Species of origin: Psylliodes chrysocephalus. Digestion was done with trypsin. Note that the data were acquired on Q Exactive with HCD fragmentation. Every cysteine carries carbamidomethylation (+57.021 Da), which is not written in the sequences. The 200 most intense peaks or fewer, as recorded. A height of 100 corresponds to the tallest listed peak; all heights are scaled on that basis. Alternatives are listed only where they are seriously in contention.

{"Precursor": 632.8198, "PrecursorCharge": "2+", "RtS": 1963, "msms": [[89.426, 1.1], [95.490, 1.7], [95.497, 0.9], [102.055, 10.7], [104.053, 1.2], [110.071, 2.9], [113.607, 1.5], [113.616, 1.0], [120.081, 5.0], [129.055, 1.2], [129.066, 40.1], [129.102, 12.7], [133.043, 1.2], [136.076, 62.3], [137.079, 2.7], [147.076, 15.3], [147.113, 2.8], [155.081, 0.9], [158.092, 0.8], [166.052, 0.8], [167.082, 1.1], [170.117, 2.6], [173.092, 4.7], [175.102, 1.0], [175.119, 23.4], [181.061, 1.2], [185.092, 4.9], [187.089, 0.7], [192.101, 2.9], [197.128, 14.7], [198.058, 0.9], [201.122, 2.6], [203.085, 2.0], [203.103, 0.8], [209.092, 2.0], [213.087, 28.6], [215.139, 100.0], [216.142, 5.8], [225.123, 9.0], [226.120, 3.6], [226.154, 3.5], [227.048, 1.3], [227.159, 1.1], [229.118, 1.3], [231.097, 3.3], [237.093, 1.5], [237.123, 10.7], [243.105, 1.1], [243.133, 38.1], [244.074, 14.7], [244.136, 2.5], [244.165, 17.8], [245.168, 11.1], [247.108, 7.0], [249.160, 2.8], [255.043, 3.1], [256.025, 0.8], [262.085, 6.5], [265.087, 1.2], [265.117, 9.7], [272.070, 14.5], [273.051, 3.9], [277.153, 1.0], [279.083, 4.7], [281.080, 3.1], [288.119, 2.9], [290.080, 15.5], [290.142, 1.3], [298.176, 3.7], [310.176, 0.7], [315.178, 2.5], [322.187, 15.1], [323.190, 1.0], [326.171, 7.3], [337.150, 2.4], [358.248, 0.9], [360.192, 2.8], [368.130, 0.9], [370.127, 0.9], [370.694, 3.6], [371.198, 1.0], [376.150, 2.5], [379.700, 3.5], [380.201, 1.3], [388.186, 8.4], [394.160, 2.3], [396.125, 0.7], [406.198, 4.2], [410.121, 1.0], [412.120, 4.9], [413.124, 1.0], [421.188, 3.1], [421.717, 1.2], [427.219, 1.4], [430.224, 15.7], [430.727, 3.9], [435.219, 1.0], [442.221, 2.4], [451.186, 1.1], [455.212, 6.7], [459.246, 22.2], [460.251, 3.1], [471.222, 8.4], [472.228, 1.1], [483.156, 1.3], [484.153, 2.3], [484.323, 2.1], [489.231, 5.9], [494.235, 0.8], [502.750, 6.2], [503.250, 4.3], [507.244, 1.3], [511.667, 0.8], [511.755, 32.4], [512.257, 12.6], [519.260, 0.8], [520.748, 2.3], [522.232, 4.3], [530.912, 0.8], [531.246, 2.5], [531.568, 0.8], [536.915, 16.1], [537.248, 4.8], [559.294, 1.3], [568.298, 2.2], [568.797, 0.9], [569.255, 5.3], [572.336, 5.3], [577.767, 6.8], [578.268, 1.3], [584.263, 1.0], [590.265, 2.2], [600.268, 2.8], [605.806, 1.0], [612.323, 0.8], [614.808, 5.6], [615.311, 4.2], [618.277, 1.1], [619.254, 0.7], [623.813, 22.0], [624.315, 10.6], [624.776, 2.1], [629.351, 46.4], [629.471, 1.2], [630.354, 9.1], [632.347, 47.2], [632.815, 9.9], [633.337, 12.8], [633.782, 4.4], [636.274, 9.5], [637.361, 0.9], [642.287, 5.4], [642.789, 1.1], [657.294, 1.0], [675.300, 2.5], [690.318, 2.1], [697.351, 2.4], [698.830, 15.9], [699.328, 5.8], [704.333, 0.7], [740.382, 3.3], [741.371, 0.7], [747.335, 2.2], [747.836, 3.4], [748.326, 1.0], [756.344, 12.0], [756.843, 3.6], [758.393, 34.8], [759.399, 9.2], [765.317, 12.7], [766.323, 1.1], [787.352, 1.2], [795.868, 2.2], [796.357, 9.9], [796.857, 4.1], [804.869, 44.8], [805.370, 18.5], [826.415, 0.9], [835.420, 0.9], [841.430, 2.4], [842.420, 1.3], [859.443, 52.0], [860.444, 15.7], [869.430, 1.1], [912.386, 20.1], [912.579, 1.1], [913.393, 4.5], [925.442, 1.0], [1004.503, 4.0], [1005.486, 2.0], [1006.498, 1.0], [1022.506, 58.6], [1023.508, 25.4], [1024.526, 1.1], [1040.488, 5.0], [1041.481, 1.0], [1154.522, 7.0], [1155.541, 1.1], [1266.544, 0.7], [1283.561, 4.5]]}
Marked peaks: 102.055 (a1+), 110.071 (immonium H), 120.081 (immonium F), 136.076 (immonium Y), 137.079 (immonium Y isotope), 158.092 (y1-NH3+), 175.119 (y1+), 203.103 (int TE-CO), 213.087 (int TE-H2O), 215.139 (a2+), 216.142 (a2+ isotope), 225.123 (b2-H2O+), 231.097 (int TE), 237.123 (int YT-CO), 243.133 (b2+), 244.136 (b2+ isotope), 247.108 (int YT-H2O), 249.160 (int IY-CO), 265.117 (int YT), 277.153 (int IY), 288.119 (int TEG), 315.178 (y5++), 322.187 (y2+), 323.190 (y2+ isotope), 370.694 (y6-H2O++), 371.198 (y6-H2O++ isotope), 376.150 (int YTE-H2O), 379.700 (y6++), 380.201 (y6++ isotope), 388.186 (b3-H2O+), 394.160 (int YTE), 406.198 (b3+), 430.224 (y7++), 430.727 (y7++ isotope), 442.221 (y3-NH3+), 451.186 (int YTEG), 459.246 (y3+), 460.251 (y3+ isotope), 489.231 (b4-H2O+), 502.750 (y8-H2O++), 503.250 (y8-H2O++ isotope), 507.244 (b4+), 511.755 (y8++), 512.257 (y8++ isotope), 559.294 (y9-H2O++), 568.298 (y9++), 568.797 (y9++ isotope), 572.336 (y4+), 612.323 (y5-NH3+), 618.277 (b5-H2O+), 623.813 (parent-H2O++), 624.315 (parent-H2O++ isotope), 629.351 (y5+), 630.354 (y5+ isotope), 632.815 (parent++), 675.300 (b6-H2O+), 740.382 (y6-H2O+), 741.371 (y6-NH3+), 758.393 (y6+), 759.399 (y6+ isotope), 841.430 (y7-H2O+), 842.420 (y7-NH3+), 859.443 (y7+), 860.444 (y7+ isotope), 925.442 (b8-H2O+), 1004.503 (y8-H2O+), 1005.486 (y8-NH3+), 1006.498 (y8-NH3+ isotope), 1022.506 (y8+), 1023.508 (y8+ isotope)
Suggested sequence: EIYTEGLHFR, near certain, 99%
Formula: C58H85N15O17 | Calculated monoisotopic mass: 1263.6248 Da | Precursor mass error: +0.2 ppm | Explained intensity: 56% | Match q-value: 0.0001 | Protein match: Prohibitin (PSYICH_LOCUS3127, A0A9P0CH14) | Position in protein: 64-73 | Organism: Psylliodes chrysocephalus | Residues the ladder does not order: none
Probable co-eluting peptide: ECPDIENKFENTMDR (3+), giving 290.080 (b2+), 421.188 (y3+), 522.232 (y4+), 636.274 (y5+), 765.317 (y6+), 912.386 (y7+), 1040.488 (y8+), 1154.522 (y9+), 1283.561 (y10+)